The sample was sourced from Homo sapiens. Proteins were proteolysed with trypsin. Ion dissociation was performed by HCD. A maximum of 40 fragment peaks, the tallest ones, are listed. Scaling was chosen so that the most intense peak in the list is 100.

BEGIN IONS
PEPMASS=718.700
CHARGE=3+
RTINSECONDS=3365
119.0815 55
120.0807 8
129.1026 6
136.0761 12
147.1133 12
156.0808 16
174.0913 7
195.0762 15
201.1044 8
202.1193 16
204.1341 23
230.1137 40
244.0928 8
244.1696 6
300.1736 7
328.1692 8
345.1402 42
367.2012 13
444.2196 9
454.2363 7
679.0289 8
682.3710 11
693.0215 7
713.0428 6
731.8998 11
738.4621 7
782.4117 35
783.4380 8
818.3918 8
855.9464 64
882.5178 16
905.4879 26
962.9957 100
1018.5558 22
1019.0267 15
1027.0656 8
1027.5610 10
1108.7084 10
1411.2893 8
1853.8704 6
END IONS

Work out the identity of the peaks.
m/z 147.1133: y1
m/z 204.1341: y2
m/z 367.2012: y3
m/z 454.2363: y4
m/z 731.8998: y12^2
m/z 782.4117: y13^2
m/z 855.9464: y14^2
m/z 905.4879: y15^2
m/z 962.9957: y16^2
m/z 230.1137: b2
m/z 345.1402: b3
m/z 129.1026: y1-18
m/z 202.1193: a2
m/z 244.0928: int QD
m/z 120.0807: immonium F
m/z 136.0761: immonium Y

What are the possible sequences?
TQDVFTVIRYISYNSYGK, probability 99%

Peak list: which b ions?
b2 and b3.

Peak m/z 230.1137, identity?
m/z 230.1137 corresponds to b2, i.e. the first 2 residues (TQ), charge 1+.

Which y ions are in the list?
y1, y2, y3, y4, y12, y13, y14, y15 and y16.